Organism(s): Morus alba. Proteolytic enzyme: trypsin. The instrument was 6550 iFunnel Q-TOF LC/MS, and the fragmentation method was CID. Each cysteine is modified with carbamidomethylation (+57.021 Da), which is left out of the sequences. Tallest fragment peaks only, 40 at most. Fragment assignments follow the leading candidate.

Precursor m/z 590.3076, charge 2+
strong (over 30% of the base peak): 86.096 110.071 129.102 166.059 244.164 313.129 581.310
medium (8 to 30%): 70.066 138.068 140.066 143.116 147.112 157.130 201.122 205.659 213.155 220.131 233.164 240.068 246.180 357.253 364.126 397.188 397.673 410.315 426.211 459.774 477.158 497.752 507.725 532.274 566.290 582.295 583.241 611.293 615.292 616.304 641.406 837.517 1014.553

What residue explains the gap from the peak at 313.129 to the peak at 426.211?
That is a gap of 113.082, so it matches leucine or isoleucine (L/I) (residue mass 113.084).

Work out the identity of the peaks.
147.112: y1 | 244.164: y2 | 357.253: y3 | 1014.553: y9 | 166.059: b1 | 313.129: b2 | 426.211: b3 | 611.293: b5 | 129.102: y1-H2O | 138.068: a1 | 581.310: parent-H2O 2+ | 70.066: immonium P | 86.096: immonium L/I | 110.071: immonium H

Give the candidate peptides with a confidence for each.
[+27.9949]-HFLANPDLPK (prob. 0.90)

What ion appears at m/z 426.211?
The ion observed at m/z 426.211 is b3. It represents the first 3 residues (HFL), charge 1+.